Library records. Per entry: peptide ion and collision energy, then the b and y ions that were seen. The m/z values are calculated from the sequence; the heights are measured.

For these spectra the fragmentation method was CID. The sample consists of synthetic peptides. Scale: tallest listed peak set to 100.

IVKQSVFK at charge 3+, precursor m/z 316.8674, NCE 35
147.113	2	y1
213.160	10	b2
278.676	2	b5++
294.181	11	y2
328.211	2	b6++
368.721	70	y6++
393.250	3	y3
418.255	100	y7++
480.282	3	y4
608.340	3	y5

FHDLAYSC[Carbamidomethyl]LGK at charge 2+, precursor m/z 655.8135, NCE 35
204.134	1	y2
285.135	44	b2
317.218	1	y3
400.162	20	b3
477.249	5	y4
513.246	13	b4
554.250	1	b9++
564.281	16	y5
582.279	36	y10++
584.283	23	b5
727.344	32	y6
747.346	13	b6
798.381	38	y7
834.378	5	b7
911.466	30	y8
994.409	2	b8
1026.492	100	y9
1107.493	7	b9
1164.514	3	b10

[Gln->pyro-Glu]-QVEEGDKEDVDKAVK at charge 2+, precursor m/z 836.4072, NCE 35
246.181	5	y2
317.218	24	y3
340.150	8	b3
385.172	1	b7++
445.313	51	y4
449.693	1	b8++
452.243	4	y8++
469.193	9	b4
507.207	5	b9++
516.290	34	y9++
526.214	7	b5
560.340	16	y5
573.804	4	y10++
602.314	41	y11++
641.241	11	b6
659.409	44	y6
666.836	36	y12++
678.302	1	b12++
713.820	42	b13++
731.357	14	y13++
763.354	48	b14++
769.336	5	b7
774.436	35	y7
780.891	1	y14++
898.379	23	b8
903.478	40	y8
1013.406	59	b9
1031.573	41	y9
1112.474	14	b10
1146.600	8	y10
1203.622	18	y11
1227.501	100	b11
1332.664	4	y12
1355.596	25	b12
1426.633	12	b13
1525.702	19	b14

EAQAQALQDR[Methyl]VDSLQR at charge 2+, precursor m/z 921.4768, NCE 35
303.178	1	y2
329.146	2	b3
400.183	2	b4
416.262	2	y3
503.294	99	y4
528.241	1	b5
563.286	1	b10++
565.799	1	y9++
599.278	4	b6
618.321	8	y5
622.341	2	y10++
657.860	2	y11++
712.362	5	b7
713.850	6	b13++
717.389	7	y6
721.889	2	y12++
757.408	5	y13++
821.437	3	y14++
840.421	2	b8
856.956	20	y15++
887.506	34	y7
955.448	6	b9
1125.565	3	b10
1224.633	3	b11
1243.675	1	y10
1339.660	100	b12
1426.692	3	b13
1539.776	3	b14
1667.835	9	b15

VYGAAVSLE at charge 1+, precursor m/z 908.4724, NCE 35
348.177	1	y3
391.198	2	b4
447.245	6	y4
462.235	25	b5
518.282	6	y5
561.303	72	b6
589.319	2	y6
646.341	11	y7
648.335	15	b7
761.419	100	b8
809.404	3	y8

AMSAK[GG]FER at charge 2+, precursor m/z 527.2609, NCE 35
175.119	17	y1
203.085	9	b2
290.117	7	b3
304.162	10	y2
347.188	6	y4++
361.154	2	b4
382.706	4	y5++
426.222	100	y6++
451.230	32	y3
491.742	17	y7++
603.292	16	b5
693.368	20	y4
750.360	8	b6
764.405	19	y5
851.437	68	y6
879.403	11	b7

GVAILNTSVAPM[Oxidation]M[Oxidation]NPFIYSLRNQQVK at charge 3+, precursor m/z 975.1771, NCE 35
341.218	2	b4
454.302	4	b5
568.345	3	b6
669.393	2	b7
746.917	2	y12++
756.425	2	b8
772.442	2	y6
803.939	2	y13++
855.493	9	b9
877.456	3	y14++
885.526	1	y7
926.531	10	b10
950.974	4	y15++
999.500	84	y16++
1035.019	100	y17++
1084.553	32	y18++
1128.069	28	y19++
1135.622	2	y9
1154.595	1	b21++
1170.619	3	b12
1178.593	17	y20++
1235.615	28	y21++
1248.706	1	y10
1292.156	15	y22++
1317.654	1	b13

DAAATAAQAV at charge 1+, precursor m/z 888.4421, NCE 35
430.193	3	b5
459.256	2	y5
501.230	7	b6
560.304	4	y6
572.267	21	b7
631.341	2	y7
700.326	30	b8
702.378	3	y8
771.363	100	b9
773.415	2	y9

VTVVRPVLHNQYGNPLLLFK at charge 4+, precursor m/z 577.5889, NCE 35
201.123	7	b2
294.181	2	y2
365.747	35	y6++
407.265	9	y3
415.247	2	b11+++
422.768	3	y7++
469.602	3	b12+++
488.609	10	b13+++
520.349	42	y4
526.623	31	b14+++
552.647	2	y14+++
558.338	2	b10++
558.974	14	b15+++
596.840	7	y10++
622.367	4	b11++
633.433	5	y5
634.363	8	b17+++
637.032	2	y16+++
670.055	15	y17+++
672.058	3	b18+++
703.077	77	y18+++
703.899	51	b12++
721.081	1	b19+++
722.391	3	y12++
730.486	18	y6
732.410	19	b13++
736.760	27	y19+++
751.482	1	b7
789.431	100	b14++
844.529	2	y7
876.993	1	y15++
894.499	8	b16++
901.551	2	y8
951.041	2	b17++

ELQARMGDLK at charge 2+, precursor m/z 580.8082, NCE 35
243.134	3	b2
260.197	44	y2
432.245	1	y4
451.213	1	b8++
459.745	4	y8++
516.287	9	y9++
563.286	8	y5
598.331	2	b5
719.387	2	y6
729.371	1	b6
786.393	1	b7
790.424	5	y7
901.420	100	b8
918.483	4	y8
1014.504	13	b9

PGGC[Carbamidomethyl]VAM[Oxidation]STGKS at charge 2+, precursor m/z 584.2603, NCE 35
212.103	16	b3
234.145	8	y2
291.166	17	y3
313.644	2	y6++
372.134	38	b4
392.214	19	y4
398.697	2	y8++
471.202	74	b5
478.712	6	y9++
479.246	47	y5
507.223	3	y10++
531.739	20	b11++
535.734	18	y11++
542.239	56	b6
626.281	48	y6
689.275	53	b7
697.319	100	y7
776.307	15	b8
796.387	45	y8
877.354	35	b9
934.376	32	b10
956.418	10	y9
1013.439	36	y10
1062.471	5	b11
1070.460	42	y11